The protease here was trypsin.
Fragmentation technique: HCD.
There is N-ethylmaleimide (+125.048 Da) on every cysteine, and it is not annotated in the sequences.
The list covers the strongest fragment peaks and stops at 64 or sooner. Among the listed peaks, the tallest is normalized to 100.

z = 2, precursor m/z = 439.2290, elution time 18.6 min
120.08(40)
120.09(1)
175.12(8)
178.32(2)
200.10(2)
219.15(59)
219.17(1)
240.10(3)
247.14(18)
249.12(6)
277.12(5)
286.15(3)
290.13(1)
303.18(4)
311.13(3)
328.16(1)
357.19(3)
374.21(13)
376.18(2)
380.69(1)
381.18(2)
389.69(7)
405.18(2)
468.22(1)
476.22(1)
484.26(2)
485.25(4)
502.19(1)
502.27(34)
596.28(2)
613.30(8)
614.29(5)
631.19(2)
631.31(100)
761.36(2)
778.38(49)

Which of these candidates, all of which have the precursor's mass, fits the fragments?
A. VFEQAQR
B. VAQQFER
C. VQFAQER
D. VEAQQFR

A
Series b and y, matched ions: 9 for A, 3 for B, 3 for C and 3 for D.

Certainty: secure
Ions assigned: y1 (175.12), y2 (303.18), y3 (374.21), y4 (502.27), y5 (631.31), y6 (778.38), y6++ (389.69), b2 (247.14), b3 (376.18), y2-NH3 (286.15), y3-NH3 (357.19), y4-H2O (484.26), y4-NH3 (485.25), y5-H2O (613.30), y5-NH3 (614.29), y6-NH3 (761.36), y6-H2O++ (380.69), y6-NH3++ (381.18), a2 (219.15), internal QA (200.10), internal FE-CO (249.12), internal FE (277.12), internal QAQ (328.16), internal FEQ (405.18), Imm-F (120.08)